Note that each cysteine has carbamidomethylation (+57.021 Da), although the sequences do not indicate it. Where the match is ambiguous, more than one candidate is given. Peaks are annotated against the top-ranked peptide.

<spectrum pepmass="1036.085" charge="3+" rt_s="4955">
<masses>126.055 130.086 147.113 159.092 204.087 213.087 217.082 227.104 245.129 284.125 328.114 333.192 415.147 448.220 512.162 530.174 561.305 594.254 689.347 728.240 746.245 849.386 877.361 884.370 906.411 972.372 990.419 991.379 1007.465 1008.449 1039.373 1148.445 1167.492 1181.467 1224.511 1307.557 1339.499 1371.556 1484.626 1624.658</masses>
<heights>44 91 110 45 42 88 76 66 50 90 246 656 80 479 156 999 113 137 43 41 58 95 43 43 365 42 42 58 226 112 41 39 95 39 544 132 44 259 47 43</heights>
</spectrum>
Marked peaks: 530.17 int. PDDSD | 333.19 y2 | 1224.51 y10 | 448.22 y3 | 906.41 y7 | 1371.56 y11 | 328.11 int. PDD | 1007.47 y8 | 594.25 int. PFSFD | 1307.56 y11-CH4SO | 561.31 y4 | 147.11 y1 | 1167.49 y9 | 849.39 y6 | 130.09 y1-NH3 | 284.13 int. GPE | 213.09 int. PD | 415.15 int. PDDS | 217.08 b2 | 227.10 int. EP | 746.25 b7 | 245.13 int. PF | 1484.63 y12 | 159.09 W immonium | 1339.50 b12 | 884.37 y15^2+ | 990.42 y8-NH3 | 972.37 b9-H2O | 728.24 b7-H2O
Likeliest peptide: SEPDDSDPFSFDGPEIM[+15.9949]GCTGCQIDWK 0.99
Monoisotopic mass: 3105.2314 Da
Share of listed intensity explained: 89%
Order not shown by the fragments: S1-E2, P3-D7, P8-D12, G13-E15, C22-Q23

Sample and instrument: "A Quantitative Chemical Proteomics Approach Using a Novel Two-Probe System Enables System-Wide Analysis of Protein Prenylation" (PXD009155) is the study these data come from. Species in the dataset: Homo sapiens and Mus musculus. Protease: trypsin. The mass spectrometer was Q Exactive.